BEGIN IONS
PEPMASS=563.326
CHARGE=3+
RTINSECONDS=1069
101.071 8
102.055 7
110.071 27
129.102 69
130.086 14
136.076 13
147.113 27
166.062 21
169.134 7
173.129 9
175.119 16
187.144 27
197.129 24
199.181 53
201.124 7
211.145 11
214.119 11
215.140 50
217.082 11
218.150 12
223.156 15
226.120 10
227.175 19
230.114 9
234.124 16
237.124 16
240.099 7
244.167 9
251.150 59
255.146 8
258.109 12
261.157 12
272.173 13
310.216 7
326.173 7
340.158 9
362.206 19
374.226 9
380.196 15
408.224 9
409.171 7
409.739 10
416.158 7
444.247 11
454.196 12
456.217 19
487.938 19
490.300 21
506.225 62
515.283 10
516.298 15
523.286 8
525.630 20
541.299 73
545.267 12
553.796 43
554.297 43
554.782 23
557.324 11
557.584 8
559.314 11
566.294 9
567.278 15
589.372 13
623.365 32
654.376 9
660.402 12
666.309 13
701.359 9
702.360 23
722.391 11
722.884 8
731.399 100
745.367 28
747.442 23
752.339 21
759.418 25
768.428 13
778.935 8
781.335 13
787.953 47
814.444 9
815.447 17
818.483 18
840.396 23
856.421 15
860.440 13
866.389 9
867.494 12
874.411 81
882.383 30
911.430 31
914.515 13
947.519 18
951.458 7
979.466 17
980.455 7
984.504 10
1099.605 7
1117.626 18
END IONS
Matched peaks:
mz,ion
147.11,y1
362.21,y4
490.30,y5
589.37,y6
660.40,y7
747.44,y8
374.23,y8 2+
818.48,y9
409.74,y9 2+
947.52,y10
1117.63,y12
559.31,y12 2+
623.37,y13 2+
731.40,y15 2+
487.94,y15 3+
787.95,y16 2+
525.63,y16 3+
227.18,b2
1099.61,b11
129.10,y1-H2O
130.09,y1-NH3
722.39,y15-H2O 2+
722.88,y15-NH3 2+
778.94,y16-H2O 2+
541.30,b11-H2O 2+
199.18,a2
557.32,prec-H2O 3+
230.11,ASA internal
102.06,imm. E
Rank 1: ILSEKGIEASAVKGTGK
Confidence in the match: 99%
PTMs: none; Elemental formula: C73H130N20O25; Theoretical neutral mass: 1686.9516 Da; Share of listed intensity explained: 37%; Cleavages seen: 12 of 16; From protein: Dihydrolipoyllysine-residue succinyltransferase component of 2-oxoglutarate dehydrogenase complex (Celly_1821, F0RC10); Position in protein: 126-142; Measured neutral mass: 1686.956 Da; Order not fixed by the main ion series: S3-E4, G6-I7, G14-G16

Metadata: The study's record names Cellulophaga lytica and Pseudosulfitobacter pseudonitzschiae. Experimental condition: material: cells from agar colonies; medium: RMAR agar (1.2% agar). Cleaved with trypsin. Tandem mass spectra were obtained on Orbitrap Exploris 480 by means of HCD fragmentation.